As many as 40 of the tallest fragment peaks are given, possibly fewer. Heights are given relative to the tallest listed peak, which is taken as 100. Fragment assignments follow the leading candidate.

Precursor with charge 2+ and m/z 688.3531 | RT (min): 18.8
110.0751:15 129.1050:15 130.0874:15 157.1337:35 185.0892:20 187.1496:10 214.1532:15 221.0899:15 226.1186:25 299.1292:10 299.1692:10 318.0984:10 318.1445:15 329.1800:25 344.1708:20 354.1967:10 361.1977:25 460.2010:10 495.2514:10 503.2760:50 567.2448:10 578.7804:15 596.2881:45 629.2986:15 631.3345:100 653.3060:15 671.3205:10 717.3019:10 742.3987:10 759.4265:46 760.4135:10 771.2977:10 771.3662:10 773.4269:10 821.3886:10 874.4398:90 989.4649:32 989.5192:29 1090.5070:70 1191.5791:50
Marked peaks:
361.1977 → y2 +WR
503.2760 → y4 +AA
631.3345 → y5 +Q
759.4265 → y6 +K
874.4398 → y7 +D
989.4649 → y8 +D
495.2514 → y8^2
1090.5070 → y9 +T
1191.5791 → y10 +T
596.2881 → y10^2
344.1708 → y2-17
742.3987 → y6-17
157.1337 → a2
460.2010 → TDDK internal
Candidates, best first:
1. ALTTDDKQAAWR - 99%
Molecular formula: C59H94N18O20; Calculated mass: 1374.6892 Da; Mass error: +1.8 ppm; Explained intensity: 62%; Species: Oryctolagus cuniculus; Neutral mass: 1374.692 Da; Residues whose order the peaks leave open: A1-L2, W11-R12

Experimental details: This sample is of Oryctolagus cuniculus cuniculus origin. Sample conditions: strain: paternal line R; material: spermatozoa. Enzyme used for proteolysis: trypsin. Tandem mass spectra were obtained on TripleTOF 5600.